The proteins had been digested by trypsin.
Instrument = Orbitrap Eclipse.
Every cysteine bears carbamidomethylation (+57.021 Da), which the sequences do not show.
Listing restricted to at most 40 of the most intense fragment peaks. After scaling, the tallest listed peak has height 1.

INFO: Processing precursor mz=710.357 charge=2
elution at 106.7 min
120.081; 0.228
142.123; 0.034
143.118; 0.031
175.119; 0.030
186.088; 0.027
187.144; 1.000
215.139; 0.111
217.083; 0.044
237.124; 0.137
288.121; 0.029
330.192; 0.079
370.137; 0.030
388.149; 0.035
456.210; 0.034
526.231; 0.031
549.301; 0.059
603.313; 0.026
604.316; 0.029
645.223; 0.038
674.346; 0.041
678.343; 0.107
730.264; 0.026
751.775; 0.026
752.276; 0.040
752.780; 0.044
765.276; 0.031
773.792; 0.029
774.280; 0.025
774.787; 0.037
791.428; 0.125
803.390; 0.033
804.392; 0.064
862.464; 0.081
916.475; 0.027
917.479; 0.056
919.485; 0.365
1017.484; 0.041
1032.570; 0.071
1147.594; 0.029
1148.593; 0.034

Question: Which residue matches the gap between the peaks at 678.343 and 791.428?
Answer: The residue mass of leucine or isoleucine (L/I) is 113.084, which matches the gap of 113.085.

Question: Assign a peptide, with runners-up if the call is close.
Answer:
1. AGGSDLGALETTATR, probability 0.99

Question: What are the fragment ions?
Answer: y9 at 919.485; y7 at 791.428; y6 at 678.343; y8 at 862.464; y10 at 1032.570; y5 at 549.301; b5 at 388.149; y11 13C at 1148.593; y1 at 175.119; b5-H2O at 370.137; y11 at 1147.594; b3 at 186.088
Probably mixed in: DGTDLLEAPTTER, 2+, precursor 709.34. Ions: y5 at 603.313; y6 at 674.346; y7 at 803.390; y8 at 916.475